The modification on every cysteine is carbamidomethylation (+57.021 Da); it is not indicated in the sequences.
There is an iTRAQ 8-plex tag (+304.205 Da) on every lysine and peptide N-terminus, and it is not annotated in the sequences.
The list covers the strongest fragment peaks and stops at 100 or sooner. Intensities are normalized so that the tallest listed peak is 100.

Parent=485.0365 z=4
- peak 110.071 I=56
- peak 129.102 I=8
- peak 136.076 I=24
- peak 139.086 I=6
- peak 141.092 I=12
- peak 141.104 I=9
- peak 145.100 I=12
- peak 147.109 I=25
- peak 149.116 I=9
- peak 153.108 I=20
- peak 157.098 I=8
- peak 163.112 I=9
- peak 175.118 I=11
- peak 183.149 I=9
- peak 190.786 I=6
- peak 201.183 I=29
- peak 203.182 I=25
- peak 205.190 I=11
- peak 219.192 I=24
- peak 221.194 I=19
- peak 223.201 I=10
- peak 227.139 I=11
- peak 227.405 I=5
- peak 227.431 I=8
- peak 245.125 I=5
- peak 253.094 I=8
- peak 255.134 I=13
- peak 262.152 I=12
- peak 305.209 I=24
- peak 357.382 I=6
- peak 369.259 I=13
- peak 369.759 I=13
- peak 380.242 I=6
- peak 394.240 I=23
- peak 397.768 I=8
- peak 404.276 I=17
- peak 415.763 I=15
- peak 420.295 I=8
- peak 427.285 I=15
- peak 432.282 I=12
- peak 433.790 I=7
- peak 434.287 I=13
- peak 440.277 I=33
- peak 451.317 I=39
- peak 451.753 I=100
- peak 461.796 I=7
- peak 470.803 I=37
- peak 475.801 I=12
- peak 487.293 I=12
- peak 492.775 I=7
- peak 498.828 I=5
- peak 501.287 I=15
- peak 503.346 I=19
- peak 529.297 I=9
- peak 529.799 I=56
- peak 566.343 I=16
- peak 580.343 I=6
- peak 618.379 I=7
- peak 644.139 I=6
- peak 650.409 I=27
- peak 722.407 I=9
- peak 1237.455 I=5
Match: VVFHDVGVLTDK
Conf.: 99%
Modified residues: only the fixed ones | Elemental formula: C75[13C]14H145N21[15N]2O24 | Theoretical neutral mass: 1936.1243 Da | Mass error: -3.8 ppm | Share of listed intensity explained: 46% | Backbone bonds with an ion: 9 of 11 | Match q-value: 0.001 | Protein match: Xyloside xylosyltransferase 1 (XXYLT1, A0A452FYB6) | Residues: 169-180 | Taxon: Capra hircus
Annotation: 451.317 y(1) | 566.343 y(2) | 440.277 y(5)^2 | 404.276 b(1) | 503.346 b(2) | 650.409 b(3) | 394.240 b(4)^2 | 451.753 b(5)^2 | 501.287 b(6)^2 | 529.799 b(7)^2 | 434.287 y(1)-NH3 | 129.102 internal VG-CO | 157.098 internal VG | 253.094 internal HD | 110.071 H immonium | 305.209 intact tag

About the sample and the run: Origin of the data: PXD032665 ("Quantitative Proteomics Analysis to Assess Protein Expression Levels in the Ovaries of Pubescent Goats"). Sampled organism(s): Capra hircus. Conditions of this sample: strain: Anhui white goat; material: ovary; itraq mix: prepubertal and pubertal ovaries. Enzyme: trypsin. The experiment used Q Exactive HF as its mass spectrometer.